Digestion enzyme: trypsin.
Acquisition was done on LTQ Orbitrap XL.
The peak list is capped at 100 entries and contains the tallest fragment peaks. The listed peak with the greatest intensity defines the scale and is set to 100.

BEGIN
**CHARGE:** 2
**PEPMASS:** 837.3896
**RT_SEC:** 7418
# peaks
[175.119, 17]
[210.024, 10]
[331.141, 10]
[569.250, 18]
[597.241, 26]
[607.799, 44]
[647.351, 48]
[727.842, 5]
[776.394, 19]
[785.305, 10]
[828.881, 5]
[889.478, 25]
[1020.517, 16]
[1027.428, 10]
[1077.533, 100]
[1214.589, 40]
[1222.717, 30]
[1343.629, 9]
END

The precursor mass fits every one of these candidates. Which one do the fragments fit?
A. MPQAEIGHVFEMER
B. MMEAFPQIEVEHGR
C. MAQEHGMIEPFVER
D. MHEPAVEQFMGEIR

C
Ion matches (b and y): 1 for A, 1 for B, 13 for C and 1 for D.

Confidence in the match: 99%
Peak annotations:
ion	m/z
y1	175.119
b3	331.141
a5	569.250
b5	597.241
y10^2	607.799
y5	647.351
y12-NH3^2	727.842
y6	776.394
b7	785.305
parent-NH3^2	828.881
y7	889.478
y8	1020.517
b9	1027.428
y9	1077.533
y10	1214.589
y11	1343.629